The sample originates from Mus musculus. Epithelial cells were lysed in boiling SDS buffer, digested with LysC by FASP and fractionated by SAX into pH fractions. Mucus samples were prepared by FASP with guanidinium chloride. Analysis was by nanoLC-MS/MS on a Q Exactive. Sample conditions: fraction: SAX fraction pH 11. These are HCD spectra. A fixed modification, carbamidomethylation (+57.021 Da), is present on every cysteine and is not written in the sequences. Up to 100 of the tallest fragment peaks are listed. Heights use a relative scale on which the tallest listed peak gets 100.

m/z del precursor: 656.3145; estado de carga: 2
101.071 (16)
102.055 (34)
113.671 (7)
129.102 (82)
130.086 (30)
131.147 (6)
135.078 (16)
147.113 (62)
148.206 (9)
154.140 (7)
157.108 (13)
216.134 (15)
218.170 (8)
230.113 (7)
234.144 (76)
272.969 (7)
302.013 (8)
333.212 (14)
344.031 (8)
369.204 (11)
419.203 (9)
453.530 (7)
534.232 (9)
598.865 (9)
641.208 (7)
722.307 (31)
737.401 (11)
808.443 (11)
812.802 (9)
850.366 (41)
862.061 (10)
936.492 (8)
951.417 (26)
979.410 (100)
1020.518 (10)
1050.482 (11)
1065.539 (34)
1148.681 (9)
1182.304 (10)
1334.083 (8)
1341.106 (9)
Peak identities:
y1+ 147.113
y2+ 234.144
y3+ 333.212
b3+ 419.203
b4+ 534.232
b6+ 722.307
b7+ 850.366
b8+ 979.410
y1-H2O+ 129.102
y1-NH3+ 130.086
y2-H2O+ 216.134
a8+ 951.417
Q immonium 101.071
E immonium 102.055
Match: RFDDTSQEVSK (confidence 0.99)
Modifications: none; Monoisotopic mass: 1310.6103 Da; Mass error: +3.2 ppm; Bonds covered: 7 of 10; From protein: Uveal autoantigen with coiled-coil domains and ankyrin repeats (Uaca, Q8CGB3); Location: 891-901; Organism: Mus musculus; Neutral mass: 1310.614 Da